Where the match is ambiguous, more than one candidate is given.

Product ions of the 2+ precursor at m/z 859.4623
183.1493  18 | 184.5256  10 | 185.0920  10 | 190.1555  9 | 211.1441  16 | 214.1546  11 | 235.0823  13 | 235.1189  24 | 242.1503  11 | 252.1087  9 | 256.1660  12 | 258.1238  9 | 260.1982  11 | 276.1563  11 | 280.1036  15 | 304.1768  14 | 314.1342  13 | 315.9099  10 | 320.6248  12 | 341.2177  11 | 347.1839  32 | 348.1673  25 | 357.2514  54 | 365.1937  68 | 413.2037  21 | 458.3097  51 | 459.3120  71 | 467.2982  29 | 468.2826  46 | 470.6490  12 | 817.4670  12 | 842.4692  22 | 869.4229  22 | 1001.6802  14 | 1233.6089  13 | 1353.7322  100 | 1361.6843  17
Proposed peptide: INHPSEVVELDQPIK
Reliability: fairly high
Modified residues: none
Elemental formula: C76H124N20O25
Monoisotopic mass: 1716.9046 Da
Precursor mass error: +3.1 ppm
Explained intensity: 62%
Cleavages seen: 5 of 14
Neutral mass: 1716.910 Da
Residues the ladder does not order: I1-H3, P4-V8, E9-D11, I14-K15
Interpreted peaks: 183.15 internal PI-CO | 185.09 internal PS | 211.14 internal PI | 235.12 internal HP | 252.11 internal NH | 260.20 y2 | 314.13 internal PSE | 347.18 b3-H2O | 348.17 b3-NH3 | 357.25 y3 | 365.19 b3 | 413.20 internal PSEV | 467.30 y4-H2O | 468.28 y4-NH3 | 842.47 y7 | 1233.61 b11 | 1353.73 y12 | 1361.68 b12

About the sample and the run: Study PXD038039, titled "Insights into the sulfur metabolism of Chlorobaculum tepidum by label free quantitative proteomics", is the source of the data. Source organism: Chlorobaculum tepidum TLS. Conditions of this sample: material: whole cell lysate; time: 40 hours post incubation. The proteins had been digested by trypsin. The fragments were produced by HCD.